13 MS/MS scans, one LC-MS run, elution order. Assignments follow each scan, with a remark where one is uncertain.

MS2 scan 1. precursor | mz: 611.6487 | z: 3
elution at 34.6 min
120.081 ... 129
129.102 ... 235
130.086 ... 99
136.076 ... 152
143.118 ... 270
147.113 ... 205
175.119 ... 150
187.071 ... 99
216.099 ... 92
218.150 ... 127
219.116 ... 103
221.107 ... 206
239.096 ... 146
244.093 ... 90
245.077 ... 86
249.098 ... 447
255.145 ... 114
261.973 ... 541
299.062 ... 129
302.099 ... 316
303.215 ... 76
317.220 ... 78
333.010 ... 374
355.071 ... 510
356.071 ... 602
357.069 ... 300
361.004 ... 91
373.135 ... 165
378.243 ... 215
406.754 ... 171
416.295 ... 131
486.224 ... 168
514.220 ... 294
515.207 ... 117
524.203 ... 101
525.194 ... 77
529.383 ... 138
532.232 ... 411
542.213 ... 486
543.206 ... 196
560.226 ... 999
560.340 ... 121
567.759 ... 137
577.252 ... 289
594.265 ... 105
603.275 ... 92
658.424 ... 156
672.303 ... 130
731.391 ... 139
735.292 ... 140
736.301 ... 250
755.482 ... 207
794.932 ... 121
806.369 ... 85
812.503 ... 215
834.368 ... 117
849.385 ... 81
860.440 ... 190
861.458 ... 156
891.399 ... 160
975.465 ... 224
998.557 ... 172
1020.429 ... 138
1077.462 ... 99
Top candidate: NEGRDYVGEGPEILRK as its M+1 isotope
Probability correct: 99%
PTMs: none | Theoretical neutral mass: 1830.9224 Da | Matched intensity: 23% | Cleavages seen: 10 of 15 | Protein: Ribulose bisphosphate carboxylase large chain (rbcL, A0A6B7IIP2)
Fragment annotation: y1-H2O = 129.102; y1-NH3 = 130.086; imm Y = 136.076; y1 = 147.113; a2 = 216.099; b2 = 244.093; y2 = 303.215; y6(2+) = 378.243; y7(2+) = 406.754; y3 = 416.295; y4 = 529.383; y5 = 658.424; y6 = 755.482; y14(2+) = 794.932; y7 = 812.503; b7 = 834.368; b8 = 891.399; y9 = 998.557; b9 = 1020.429; b10 = 1077.462

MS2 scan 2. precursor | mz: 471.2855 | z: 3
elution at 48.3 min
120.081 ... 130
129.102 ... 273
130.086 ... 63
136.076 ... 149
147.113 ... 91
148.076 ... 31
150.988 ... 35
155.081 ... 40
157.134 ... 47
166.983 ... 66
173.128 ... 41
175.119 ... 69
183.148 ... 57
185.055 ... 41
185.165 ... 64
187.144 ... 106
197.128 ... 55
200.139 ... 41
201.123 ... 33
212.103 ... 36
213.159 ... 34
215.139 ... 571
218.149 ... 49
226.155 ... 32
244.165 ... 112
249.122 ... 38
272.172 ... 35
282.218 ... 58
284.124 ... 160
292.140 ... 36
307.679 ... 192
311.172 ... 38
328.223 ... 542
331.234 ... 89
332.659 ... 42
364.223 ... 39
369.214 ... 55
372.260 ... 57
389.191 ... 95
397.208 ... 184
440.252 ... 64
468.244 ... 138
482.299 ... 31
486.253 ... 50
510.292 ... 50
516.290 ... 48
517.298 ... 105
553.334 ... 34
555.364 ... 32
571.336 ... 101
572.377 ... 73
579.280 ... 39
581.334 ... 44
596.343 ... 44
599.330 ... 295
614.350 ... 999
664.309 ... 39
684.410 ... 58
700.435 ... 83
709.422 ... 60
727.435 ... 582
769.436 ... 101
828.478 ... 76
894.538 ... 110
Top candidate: [Formyl]-FGRPLLGATVKPK
Probability correct: 60%
Fragment annotation: imm F = 120.081; y1-H2O = 129.102; y1-NH3 = 130.086; y1 = 147.113; a1 = 148.076; y2-H2O = 226.155; y2 = 244.165; y3 = 372.260; b3 = 389.191; a5 = 571.336; y5 = 572.377; b5 = 599.330; y7 = 700.435; b7 = 769.436

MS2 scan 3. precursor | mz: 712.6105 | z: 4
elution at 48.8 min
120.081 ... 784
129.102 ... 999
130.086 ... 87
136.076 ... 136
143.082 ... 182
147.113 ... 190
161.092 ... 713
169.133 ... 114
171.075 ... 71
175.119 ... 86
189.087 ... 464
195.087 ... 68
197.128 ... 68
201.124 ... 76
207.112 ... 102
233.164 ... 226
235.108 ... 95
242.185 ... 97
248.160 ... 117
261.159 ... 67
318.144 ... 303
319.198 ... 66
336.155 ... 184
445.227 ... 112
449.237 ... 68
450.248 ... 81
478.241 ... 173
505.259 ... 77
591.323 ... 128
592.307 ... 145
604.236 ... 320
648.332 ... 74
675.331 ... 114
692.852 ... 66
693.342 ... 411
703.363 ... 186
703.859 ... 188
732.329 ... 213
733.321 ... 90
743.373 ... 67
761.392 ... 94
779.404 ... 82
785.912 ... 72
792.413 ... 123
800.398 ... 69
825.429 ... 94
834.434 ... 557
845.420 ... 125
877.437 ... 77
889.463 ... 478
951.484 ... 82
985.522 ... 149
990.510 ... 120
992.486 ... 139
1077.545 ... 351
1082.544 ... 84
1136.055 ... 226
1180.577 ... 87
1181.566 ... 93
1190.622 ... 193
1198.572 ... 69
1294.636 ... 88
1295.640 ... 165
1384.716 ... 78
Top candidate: TSFIKPYNNDPSVGHLSTPVTSS[Formyl]AATK
Probability correct: 70%
Alternative assignments: TSFIKPYNNDPSVGHLSTPVTS[Formyl]SAATK (prob. 10%); TSFIKPYNNDPSVGHLSTPVT[Formyl]SSAATK (prob. 10%)
Protein: Photosystem I reaction center subunit XI (psaL, A0A6B7II19)
Fragment annotation (first sequence): imm F = 120.081; y1-H2O = 129.102; y1-NH3 = 130.086; imm Y = 136.076; int(AA) = 143.082; y1 = 147.113; a2 = 161.092; int(PV-CO) = 169.133; b2-H2O = 171.075; b2 = 189.087; int(GH) = 195.087; int(PV) = 197.128; int(LS) = 201.124; int(SF-CO) = 207.112; int(FI-CO) = 233.164; int(SF) = 235.108; int(IK) = 242.185; y2 = 248.160; int(FI) = 261.159; b3-H2O = 318.144; y3 = 319.198; b3 = 336.155; y9(2+) = 445.227; b4 = 449.237; int(PSVGH) = 478.241; y5 = 505.259; int(PSVGHL) = 591.323; int(PYNND) = 604.236; y7-H2O = 675.331; y14(2+) = 692.852; y7 = 693.342; y16(2+) = 785.912; y8 = 792.413; y23(3+) = 800.398; y17-H2O(2+) = 825.429; y17(2+) = 834.434; b16-NH3(2+) = 877.437; y9 = 889.463; b8 = 951.484; y10 = 990.510; y11 = 1077.545; y22(2+) = 1136.055; b10 = 1180.577; y12 = 1190.622; y14 = 1384.716

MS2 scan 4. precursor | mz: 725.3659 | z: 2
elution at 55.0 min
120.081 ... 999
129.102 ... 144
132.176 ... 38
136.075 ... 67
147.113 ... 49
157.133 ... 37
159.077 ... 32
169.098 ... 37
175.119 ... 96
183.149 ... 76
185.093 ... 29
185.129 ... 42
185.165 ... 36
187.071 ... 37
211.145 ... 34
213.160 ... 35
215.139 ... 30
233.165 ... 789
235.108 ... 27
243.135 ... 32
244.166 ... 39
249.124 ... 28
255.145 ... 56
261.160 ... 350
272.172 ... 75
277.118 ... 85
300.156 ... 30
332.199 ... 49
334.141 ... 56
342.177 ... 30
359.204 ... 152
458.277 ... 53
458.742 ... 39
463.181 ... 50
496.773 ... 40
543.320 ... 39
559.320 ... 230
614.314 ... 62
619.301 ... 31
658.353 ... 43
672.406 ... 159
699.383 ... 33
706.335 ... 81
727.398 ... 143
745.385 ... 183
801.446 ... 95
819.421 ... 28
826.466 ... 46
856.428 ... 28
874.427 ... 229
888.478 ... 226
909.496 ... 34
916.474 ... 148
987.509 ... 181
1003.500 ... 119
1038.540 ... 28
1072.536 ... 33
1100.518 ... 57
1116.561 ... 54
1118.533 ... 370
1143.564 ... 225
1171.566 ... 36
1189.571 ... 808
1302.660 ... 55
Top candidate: FLAS[Formyl]DSEITVSPR
Probability correct: 80%
Alternative assignments: FLASDS[Formyl]EITVSPR (prob. 5%)
Protein: Photosystem I reaction center subunit III (psaF, A0A6B7IL34)
Fragment annotation (first sequence): imm F = 120.081; int(LA-CO) = 157.133; int(AS[Formyl]-CO) = 159.077; y1 = 175.119; int(SP) = 185.093; int(LA) = 185.129; int(AS[Formyl]) = 187.071; int(IT) = 215.139; a2 = 233.165; int(EI) = 243.135; y2-NH3 = 255.145; b2 = 261.160; y2 = 272.172; int(LAS[Formyl]) = 300.156; b3 = 332.199; y3-NH3 = 342.177; y3 = 359.204; y4 = 458.277; y5 = 559.320; y6 = 672.406; y7 = 801.446; y8 = 888.478; y9 = 1003.500; y10-H2O = 1100.518; y10 = 1118.533; y11-H2O = 1171.566; y11 = 1189.571; y12 = 1302.660

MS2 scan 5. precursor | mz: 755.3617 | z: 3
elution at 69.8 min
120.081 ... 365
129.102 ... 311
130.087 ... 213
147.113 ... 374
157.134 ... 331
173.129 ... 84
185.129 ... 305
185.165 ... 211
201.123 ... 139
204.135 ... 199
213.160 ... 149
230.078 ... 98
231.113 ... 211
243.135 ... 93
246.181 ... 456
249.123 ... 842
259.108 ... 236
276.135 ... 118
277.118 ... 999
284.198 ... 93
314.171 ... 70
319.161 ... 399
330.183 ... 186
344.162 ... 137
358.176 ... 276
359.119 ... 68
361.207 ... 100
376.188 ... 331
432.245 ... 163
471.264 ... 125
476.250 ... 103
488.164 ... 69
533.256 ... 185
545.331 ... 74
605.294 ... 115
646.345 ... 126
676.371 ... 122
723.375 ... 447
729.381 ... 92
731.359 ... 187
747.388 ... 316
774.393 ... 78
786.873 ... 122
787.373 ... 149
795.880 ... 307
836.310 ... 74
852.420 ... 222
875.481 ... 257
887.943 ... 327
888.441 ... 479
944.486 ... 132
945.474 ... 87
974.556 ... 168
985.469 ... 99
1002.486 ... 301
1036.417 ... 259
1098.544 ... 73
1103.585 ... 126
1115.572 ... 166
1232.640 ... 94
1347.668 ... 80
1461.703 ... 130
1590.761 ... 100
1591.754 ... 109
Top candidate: VTFQESDNDIINNNDLLN[Deamidated]GK
Probability correct: 99%
PTMs: deamidation on N18 | Theoretical neutral mass: 2263.0604 Da | Matched intensity: 33% | Cleavages seen: 14 of 19 | Protein: Photosystem I reaction center subunit XI (psaL, A0A6B7II19)
Fragment annotation: imm F = 120.081; y1-H2O = 129.102; y1-NH3 = 130.087; y1 = 147.113; a2 = 173.129; b2 = 201.123; y2 = 204.135; y3 = 319.161; b3-H2O = 330.183; y4 = 432.245; b4 = 476.250; y5 = 545.331; b5 = 605.294; y7 = 774.393; y14(2+) = 786.873; y14(2+) isotope = 787.373; y8 = 888.441; y9-NH3 = 985.469; y9 = 1002.486; b9 = 1036.417; y10-NH3 = 1098.544; y10 = 1115.572

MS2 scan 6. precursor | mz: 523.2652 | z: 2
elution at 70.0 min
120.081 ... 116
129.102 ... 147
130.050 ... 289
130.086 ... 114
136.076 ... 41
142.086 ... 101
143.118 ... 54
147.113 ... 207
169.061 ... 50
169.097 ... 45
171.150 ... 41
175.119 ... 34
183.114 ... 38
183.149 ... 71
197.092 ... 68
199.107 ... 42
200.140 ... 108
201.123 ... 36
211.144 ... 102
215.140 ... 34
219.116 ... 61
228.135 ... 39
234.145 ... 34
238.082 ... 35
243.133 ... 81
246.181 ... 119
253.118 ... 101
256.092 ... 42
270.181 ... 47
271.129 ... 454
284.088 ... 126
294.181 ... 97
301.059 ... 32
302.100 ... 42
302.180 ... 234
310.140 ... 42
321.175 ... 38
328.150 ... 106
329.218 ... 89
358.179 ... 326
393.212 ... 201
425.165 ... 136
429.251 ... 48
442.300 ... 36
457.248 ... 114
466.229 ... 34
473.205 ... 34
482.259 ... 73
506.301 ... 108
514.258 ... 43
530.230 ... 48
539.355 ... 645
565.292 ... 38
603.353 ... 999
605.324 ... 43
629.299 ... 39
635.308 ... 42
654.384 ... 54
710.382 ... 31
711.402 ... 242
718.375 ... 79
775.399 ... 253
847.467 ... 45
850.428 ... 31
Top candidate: [Formyl]-LEGDPLM[Oxidation]VK
Probability correct: 85%
PTMs: formylation on the N-terminus and oxidation on M7 | Theoretical neutral mass: 1044.5161 Da | Matched intensity: 75% | Cleavages seen: 8 of 8
Fragment annotation: y1-H2O = 129.102; y1-NH3 = 130.086; b1 = 142.086; y1 = 147.113; int(PL-CO) = 183.149; int(PL) = 211.144; a2 = 243.133; y2 = 246.181; b2-H2O = 253.118; y5-CH4SO(2+) = 270.181; b2 = 271.129; int(EGD-H2O) = 284.088; int(EGD) = 302.100; y5(2+) = 302.180; b3-H2O = 310.140; b3 = 328.150; y3-CH4SO = 329.218; int(PLM[Oxidation]) = 358.179; y3 = 393.212; b4-H2O = 425.165; y4-CH4SO = 442.300; int(PLM[Oxidation]V) = 457.248; int(DPLM[Oxidation]) = 473.205; y4 = 506.301; p-H2O(2+) = 514.258; y5-CH4SO = 539.355; y5 = 603.353; b6-H2O = 635.308; y6-CH4SO = 654.384; y7-CH4SO = 711.402; y6 = 718.375; y7 = 775.399

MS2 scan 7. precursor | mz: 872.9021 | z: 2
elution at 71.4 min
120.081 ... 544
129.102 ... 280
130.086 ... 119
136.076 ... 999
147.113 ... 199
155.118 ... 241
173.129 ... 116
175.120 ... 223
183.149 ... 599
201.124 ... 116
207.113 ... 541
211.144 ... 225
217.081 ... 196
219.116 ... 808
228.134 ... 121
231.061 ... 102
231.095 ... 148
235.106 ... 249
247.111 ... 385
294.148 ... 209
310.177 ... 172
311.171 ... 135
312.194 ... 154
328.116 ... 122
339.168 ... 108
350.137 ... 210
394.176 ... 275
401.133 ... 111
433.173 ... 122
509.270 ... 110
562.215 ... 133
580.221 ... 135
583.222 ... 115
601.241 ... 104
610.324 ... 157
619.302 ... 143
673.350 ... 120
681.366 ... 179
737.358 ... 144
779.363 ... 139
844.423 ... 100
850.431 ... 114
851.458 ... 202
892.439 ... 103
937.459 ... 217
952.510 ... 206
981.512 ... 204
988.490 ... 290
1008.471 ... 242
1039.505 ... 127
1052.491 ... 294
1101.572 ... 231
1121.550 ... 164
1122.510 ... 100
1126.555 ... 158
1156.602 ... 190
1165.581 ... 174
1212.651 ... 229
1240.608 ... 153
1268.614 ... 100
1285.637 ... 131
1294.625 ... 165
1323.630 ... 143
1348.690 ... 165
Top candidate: SFDTEIDSLSN[Deamidated]QIM[Oxidation]K
Probability correct: 55%
Alternative assignments: SFDTEIDSLSNQ[Deamidated]IM[Oxidation]K (prob. 40%)
Protein: ATP synthase CF0 subunit B (atpG, A0A6B7ILF6)
Fragment annotation (first sequence): imm F = 120.081; y1-H2O = 129.102; y1-NH3 = 130.086; y1 = 147.113; a2 = 207.113; b2 = 235.106; y2 = 294.148; b3 = 350.137; b4-H2O = 433.173; b5-H2O = 562.215; b5 = 580.221; y6-CH4SO = 673.350; y6 = 737.358; y7 = 850.431; y8 = 937.459; y9-CH4SO = 988.490; b9 = 1008.471; y9 = 1052.491; y10-CH4SO = 1101.572; y10 = 1165.581; y11 = 1294.625

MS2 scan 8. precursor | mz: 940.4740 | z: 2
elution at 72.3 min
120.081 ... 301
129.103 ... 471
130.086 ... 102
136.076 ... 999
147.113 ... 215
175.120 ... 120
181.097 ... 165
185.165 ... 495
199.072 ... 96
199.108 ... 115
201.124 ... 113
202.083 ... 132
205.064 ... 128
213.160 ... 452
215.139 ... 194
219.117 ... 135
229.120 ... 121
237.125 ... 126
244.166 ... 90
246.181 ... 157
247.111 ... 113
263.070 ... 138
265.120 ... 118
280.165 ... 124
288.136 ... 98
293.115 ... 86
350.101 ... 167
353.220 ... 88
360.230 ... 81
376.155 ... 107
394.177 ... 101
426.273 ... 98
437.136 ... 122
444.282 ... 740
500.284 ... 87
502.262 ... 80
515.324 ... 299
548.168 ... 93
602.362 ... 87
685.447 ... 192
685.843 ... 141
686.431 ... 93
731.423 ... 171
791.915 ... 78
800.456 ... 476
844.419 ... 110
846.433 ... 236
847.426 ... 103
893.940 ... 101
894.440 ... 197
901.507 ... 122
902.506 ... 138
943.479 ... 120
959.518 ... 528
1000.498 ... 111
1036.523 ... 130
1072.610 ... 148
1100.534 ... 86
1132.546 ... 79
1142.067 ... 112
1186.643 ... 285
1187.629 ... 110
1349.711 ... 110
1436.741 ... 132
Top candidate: EISNSYNILDESGVALR
Probability correct: 99%
PTMs: none | Theoretical neutral mass: 1878.9323 Da | Matched intensity: 24% | Cleavages seen: 8 of 16 | Protein: Putative peroxiredoxin ycf42 (ycf42, A0A6B7IJF7)
Fragment annotation: imm Y = 136.076; y1 = 175.120; a2 = 215.139; y6 = 602.362; y8 = 846.433; y9 = 959.518; y10 = 1072.610; y11 = 1186.643; y12 = 1349.711; y13 = 1436.741

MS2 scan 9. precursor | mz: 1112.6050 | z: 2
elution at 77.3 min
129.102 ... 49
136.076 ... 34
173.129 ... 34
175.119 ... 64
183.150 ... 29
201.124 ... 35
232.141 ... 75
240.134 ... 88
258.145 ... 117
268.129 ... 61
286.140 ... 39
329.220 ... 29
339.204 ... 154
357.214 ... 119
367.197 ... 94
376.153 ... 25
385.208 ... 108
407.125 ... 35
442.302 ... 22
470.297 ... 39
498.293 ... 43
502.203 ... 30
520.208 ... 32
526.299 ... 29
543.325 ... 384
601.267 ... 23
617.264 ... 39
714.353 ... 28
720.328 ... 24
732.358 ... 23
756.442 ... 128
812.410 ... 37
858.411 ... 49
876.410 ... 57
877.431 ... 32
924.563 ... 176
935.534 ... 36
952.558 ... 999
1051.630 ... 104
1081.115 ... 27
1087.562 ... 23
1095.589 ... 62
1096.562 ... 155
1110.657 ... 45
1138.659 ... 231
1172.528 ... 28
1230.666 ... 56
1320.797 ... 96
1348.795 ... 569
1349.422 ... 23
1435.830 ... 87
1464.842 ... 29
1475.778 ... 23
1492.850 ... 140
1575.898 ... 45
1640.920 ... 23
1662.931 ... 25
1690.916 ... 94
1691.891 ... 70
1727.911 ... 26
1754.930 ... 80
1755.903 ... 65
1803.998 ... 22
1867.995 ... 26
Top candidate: GVTVIDM[Oxidation]GSPISVPVGK[Formyl]PTLGR
Probability correct: 90%
PTMs: oxidation on M7 and formylation on K17 | Theoretical neutral mass: 2223.1933 Da | Matched intensity: 72% | Cleavages seen: 13 of 21 | Protein: ATP synthase subunit beta (atpB, A0A6B7ILI1)
Fragment annotation: a2 = 129.102; int(VT-CO) = 173.129; y1 = 175.119; int(VT) = 201.124; y2 = 232.141; b3-H2O = 240.134; b3 = 258.145; a4 = 329.220; b4-H2O = 339.204; b4 = 357.214; int(IDM[Oxidation]) = 376.153; int(SPIS) = 385.208; int(DM[Oxidation]GS) = 407.125; a5 = 442.302; b5 = 470.297; y5-NH3 = 526.299; y5 = 543.325; b7-H2O = 714.353; b7 = 732.358; y7 = 756.442; b9-CH4SO = 812.410; b9-H2O = 858.411; b9 = 876.410; y9-NH3 = 935.534; y9 = 952.558; y10 = 1051.630; y11 = 1138.659; y13 = 1348.795; y14 = 1435.830; y15 = 1492.850; y17-CH4SO = 1690.916; y18-CH4SO = 1803.998; y18 = 1867.995

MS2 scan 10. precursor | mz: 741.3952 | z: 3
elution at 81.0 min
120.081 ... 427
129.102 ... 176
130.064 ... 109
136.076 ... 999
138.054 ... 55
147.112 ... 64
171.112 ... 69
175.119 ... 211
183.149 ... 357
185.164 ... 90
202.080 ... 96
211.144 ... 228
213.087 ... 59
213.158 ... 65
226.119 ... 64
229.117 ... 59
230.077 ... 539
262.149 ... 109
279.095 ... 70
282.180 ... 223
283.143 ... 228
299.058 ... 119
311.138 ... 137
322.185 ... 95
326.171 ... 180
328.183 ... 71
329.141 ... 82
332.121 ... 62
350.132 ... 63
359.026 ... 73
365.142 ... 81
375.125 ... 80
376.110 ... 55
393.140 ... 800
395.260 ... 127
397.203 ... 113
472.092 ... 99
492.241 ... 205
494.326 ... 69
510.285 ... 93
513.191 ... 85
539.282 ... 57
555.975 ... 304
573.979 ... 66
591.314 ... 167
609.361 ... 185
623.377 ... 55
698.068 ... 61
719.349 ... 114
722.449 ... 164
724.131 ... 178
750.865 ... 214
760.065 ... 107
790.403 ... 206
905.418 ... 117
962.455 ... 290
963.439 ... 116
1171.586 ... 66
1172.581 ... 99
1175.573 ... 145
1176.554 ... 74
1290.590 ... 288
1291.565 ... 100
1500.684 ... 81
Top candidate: VLDPLAIPIDGK[Formyl]GDAQVTESR
Probability correct: 90%
PTMs: formylation on K12 | Theoretical neutral mass: 2221.1590 Da | Matched intensity: 29% | Cleavages seen: 13 of 20 | Protein: ATP synthase subunit alpha (atpA, A0A6B7IHV9)
Fragment annotation: y1 = 175.119; a2 = 185.164; b2 = 213.158; y2 = 262.149; int(PLA) = 282.180; int(LDP) = 326.171; b3 = 328.183; y4 = 492.241; int(PIDGK[Formyl]) = 539.282; y5 = 591.314; b6 = 609.361; b7 = 722.449; y14(2+) = 750.865; y7 = 790.403; y8 = 905.418; y9 = 962.455; y11 = 1175.573; y12 = 1290.590

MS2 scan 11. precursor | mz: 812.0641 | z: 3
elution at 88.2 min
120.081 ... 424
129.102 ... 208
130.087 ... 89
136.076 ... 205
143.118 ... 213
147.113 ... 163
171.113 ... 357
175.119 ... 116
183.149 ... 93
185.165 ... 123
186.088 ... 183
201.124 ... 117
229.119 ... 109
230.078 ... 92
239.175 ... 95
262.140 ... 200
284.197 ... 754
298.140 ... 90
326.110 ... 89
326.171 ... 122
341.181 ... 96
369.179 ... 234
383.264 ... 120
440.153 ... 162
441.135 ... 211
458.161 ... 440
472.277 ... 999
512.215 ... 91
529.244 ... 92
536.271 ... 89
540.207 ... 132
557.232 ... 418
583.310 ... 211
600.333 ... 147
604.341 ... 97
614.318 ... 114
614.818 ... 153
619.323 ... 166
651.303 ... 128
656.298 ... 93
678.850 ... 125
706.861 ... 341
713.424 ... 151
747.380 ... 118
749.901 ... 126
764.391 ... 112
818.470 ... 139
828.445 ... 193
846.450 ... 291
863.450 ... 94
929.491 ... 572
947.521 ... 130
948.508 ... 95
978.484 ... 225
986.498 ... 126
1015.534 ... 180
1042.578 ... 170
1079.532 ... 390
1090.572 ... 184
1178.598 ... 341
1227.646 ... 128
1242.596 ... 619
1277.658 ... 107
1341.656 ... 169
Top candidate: S[Formyl]NNNVVTSSFEGQITDIQPLDK
Probability correct: 45%
Alternative assignments: [Formyl]-SNNNVVTSSFEGQITDIQPLDK (prob. 35%)
Fragment annotation (first sequence): imm F = 120.081; y1-H2O = 129.102; y1-NH3 = 130.087; y1 = 147.113; b2 = 230.078; y2 = 262.140; b3-H2O = 326.110; int(PLD) = 326.171; b4-H2O = 440.153; b4-NH3 = 441.135; b4 = 458.161; y4 = 472.277; b5-NH3 = 540.207; b5 = 557.232; y5-NH3 = 583.310; y5 = 600.333; b6 = 656.298; y12(2+) = 678.850; y6 = 713.424; y7 = 828.445; y8 = 929.491; y9 = 1042.578; y11 = 1227.646

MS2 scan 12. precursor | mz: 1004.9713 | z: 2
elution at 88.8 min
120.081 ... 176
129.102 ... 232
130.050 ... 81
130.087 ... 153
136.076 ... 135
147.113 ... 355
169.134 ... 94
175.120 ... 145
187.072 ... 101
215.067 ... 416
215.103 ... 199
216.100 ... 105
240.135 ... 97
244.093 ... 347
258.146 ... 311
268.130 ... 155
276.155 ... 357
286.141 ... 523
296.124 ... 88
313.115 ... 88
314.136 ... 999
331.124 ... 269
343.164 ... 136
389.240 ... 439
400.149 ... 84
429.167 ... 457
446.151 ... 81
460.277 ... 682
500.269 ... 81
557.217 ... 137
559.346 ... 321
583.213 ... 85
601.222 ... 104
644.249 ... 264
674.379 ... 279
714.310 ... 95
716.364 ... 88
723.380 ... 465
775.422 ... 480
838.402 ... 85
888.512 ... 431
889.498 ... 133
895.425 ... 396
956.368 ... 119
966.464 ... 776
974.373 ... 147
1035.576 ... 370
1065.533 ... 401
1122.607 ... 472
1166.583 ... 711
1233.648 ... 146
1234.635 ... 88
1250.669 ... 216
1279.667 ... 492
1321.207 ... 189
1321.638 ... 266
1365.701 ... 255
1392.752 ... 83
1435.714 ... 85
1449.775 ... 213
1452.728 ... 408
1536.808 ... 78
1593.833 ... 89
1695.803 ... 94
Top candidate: [Formyl]-GEVDQSDQSFLTDVALEK
Probability correct: 85%
PTMs: formylation on the N-terminus | Theoretical neutral mass: 2007.9273 Da | Matched intensity: 65% | Cleavages seen: 16 of 17 | Protein: Ferredoxin (petF, A0A6B7IK75)
Fragment annotation: imm F = 120.081; y1-H2O = 129.102; y1-NH3 = 130.087; y1 = 147.113; a2 = 187.072; b2 = 215.067; int(VD) = 215.103; int(QS) = 216.100; int(DQ) = 244.093; y2-H2O = 258.146; y2 = 276.155; a3 = 286.141; b3-H2O = 296.124; int(DQS-H2O) = 313.115; b3 = 314.136; int(DQS) = 331.124; int(VDQ) = 343.164; y3 = 389.240; b4 = 429.167; int(DQSD) = 446.151; y4 = 460.277; b5 = 557.217; y5 = 559.346; b6 = 644.249; y6 = 674.379; y7 = 775.422; y8 = 888.512; b9-H2O = 956.368; b9 = 974.373; y9 = 1035.576; y10 = 1122.607; y11-NH3 = 1233.648; y11 = 1250.669; y12 = 1365.701; y13-NH3 = 1435.714; y13 = 1452.728; y15 = 1695.803

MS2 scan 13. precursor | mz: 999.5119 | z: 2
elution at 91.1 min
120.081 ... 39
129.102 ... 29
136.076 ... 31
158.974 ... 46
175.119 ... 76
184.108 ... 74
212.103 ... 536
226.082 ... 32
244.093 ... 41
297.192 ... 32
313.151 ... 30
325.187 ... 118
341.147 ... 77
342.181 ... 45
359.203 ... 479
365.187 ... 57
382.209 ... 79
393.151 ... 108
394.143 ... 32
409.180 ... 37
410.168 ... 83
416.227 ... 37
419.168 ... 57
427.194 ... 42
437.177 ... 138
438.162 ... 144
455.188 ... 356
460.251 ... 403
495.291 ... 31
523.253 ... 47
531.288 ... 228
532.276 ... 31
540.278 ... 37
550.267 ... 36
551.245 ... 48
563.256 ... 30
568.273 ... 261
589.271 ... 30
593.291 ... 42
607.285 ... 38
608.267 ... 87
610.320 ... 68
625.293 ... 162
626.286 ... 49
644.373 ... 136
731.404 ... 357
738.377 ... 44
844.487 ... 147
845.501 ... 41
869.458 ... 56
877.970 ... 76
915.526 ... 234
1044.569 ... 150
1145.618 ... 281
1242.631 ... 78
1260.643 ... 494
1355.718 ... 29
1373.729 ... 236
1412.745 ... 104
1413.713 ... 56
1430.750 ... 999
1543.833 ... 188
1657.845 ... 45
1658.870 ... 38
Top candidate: [Formyl]-TNPNLGLDTEALSLATPSR
Probability correct: 40%
Alternative assignments: T[Formyl]NPNLGLDTEALSLATPSR (prob. 40%)
Fragment annotation (first sequence): y1 = 175.119; int(NP-CO) = 184.108; int(NP) = 212.103; b2-H2O = 226.082; b2 = 244.093; a3 = 313.151; int(PNL) = 325.187; b3 = 341.147; y3-NH3 = 342.181; y3 = 359.203; int(PNLG) = 382.209; a4 = 427.194; b4-H2O = 437.177; b4-NH3 = 438.162; b4 = 455.188; y4 = 460.251; int(PNLGL) = 495.291; y5 = 531.288; a5 = 540.278; b5-H2O = 550.267; b5-NH3 = 551.245; b5 = 568.273; b6-H2O = 607.285; b6-NH3 = 608.267; int(PNLGLD) = 610.320; b6 = 625.293; y6 = 644.373; y7 = 731.404; b7 = 738.377; y8 = 844.487; y17-NH3(2+) = 869.458; y17(2+) = 877.970; y9 = 915.526; y10 = 1044.569; y11 = 1145.618; y12-H2O = 1242.631; y12 = 1260.643; y13-H2O = 1355.718; y13 = 1373.729; y14-H2O = 1412.745; y14-NH3 = 1413.713; y14 = 1430.750; y15 = 1543.833

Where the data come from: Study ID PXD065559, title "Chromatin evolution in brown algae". Recorded for this sample: organism: Undaria pinnatifida; medium: Provasoli enriched seawater; extract: acid-extracted histones, in-gel trypsin digest; method: Orbitrap Astral, data-dependent acquisition. Enzyme: trypsin. Tandem mass spectra were obtained by HCD.